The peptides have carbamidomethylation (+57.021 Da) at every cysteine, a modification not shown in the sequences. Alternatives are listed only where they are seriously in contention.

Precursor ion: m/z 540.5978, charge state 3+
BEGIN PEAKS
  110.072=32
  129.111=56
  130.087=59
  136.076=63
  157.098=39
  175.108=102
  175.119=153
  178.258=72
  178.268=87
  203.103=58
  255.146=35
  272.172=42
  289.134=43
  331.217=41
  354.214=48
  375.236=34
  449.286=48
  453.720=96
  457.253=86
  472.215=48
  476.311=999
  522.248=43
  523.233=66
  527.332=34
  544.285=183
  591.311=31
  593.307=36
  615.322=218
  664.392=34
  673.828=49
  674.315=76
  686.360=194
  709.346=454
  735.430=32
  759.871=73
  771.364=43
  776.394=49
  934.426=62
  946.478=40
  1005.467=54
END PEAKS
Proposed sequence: TTAERDPYAASNAPR
Probability correct: 99%
Also possible: none in contention
Molecular formula: C67H106N22O25
Mass error: +1.0 ppm
Protein: Hemagglutinin protein (RHE_CH00555, Q2KCR3)
Protein positions: 45-59
Organism: Rhizobium etli
Identified fragments:
mz,ion
136.076,imm(Y)
175.108,a(2)
175.119,y(1)
203.103,b(2)
255.146,y(2)-NH3
272.172,y(2)
457.253,y(4)
472.215,internal-AERD
522.248,y(10)-H2O++
544.285,y(5)
615.322,y(6)
673.828,y(12)++
674.315,b(6)
686.360,y(7)
709.346,y(13)++
759.871,y(14)++
771.364,b(7)
934.426,b(8)
946.478,y(9)
1005.467,b(9)

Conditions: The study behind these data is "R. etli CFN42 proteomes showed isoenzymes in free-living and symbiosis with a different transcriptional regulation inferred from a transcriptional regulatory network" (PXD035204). The sample originates from Rhizobium etli CFN 42. Comparative proteomics of Rhizobium etli CFN42 grown free-living for 6 h in ammonium-succinate minimal medium versus bacteroids isolated from Phaseolus vulgaris nodules at 18 days post-inoculation. Protein profiles were used to identify condition-specific isoenzymes and to infer transcriptional regulatory networks for each state. Experimental condition: strain: CFN42; material: free-living cells; setting: free-living culture; time: 6 h growth; medium: minimal medium with ammonium chloride and succinate. Proteins were cut into peptides with trypsin. The mass spectrometer used was LTQ, with HCD as the fragmentation method.